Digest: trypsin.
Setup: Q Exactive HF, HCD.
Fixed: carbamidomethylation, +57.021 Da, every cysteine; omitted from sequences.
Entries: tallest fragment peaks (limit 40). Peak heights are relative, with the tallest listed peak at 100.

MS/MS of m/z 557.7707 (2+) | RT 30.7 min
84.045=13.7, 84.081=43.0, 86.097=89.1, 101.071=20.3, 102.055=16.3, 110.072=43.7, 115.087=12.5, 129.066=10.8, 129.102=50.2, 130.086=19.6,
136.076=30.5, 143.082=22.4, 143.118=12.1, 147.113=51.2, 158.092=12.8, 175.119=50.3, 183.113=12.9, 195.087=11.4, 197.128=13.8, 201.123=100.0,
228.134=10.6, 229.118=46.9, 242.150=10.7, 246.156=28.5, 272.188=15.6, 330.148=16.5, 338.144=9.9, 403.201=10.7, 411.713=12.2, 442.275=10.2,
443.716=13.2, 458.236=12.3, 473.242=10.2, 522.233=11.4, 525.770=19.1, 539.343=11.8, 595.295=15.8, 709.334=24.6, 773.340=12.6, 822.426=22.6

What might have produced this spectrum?
DILNHM[Oxidation]EAR (0.99)

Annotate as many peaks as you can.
{"immonium E-H2O": 84.045, "immonium L/I": 86.097, "immonium E": 102.055, "immonium H": 110.072, "y(1)-NH3": 158.092, "y(1)": 175.119, "a(2)": 201.123, "LN internal": 228.134, "b(2)": 229.118, "y(2)": 246.156, "y(5)^2": 330.148, "y(7)-CH4SO^2": 411.713, "y(7)^2": 443.716, "y(4)-CH4SO": 458.236, "y(4)": 522.233, "prec-CH4SO^2": 525.770, "y(5)-CH4SO": 595.295, "y(6)-CH4SO": 709.334, "y(6)": 773.340, "y(7)-CH4SO": 822.426}

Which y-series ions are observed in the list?
y1, y2, y4, y5, y6 and y7.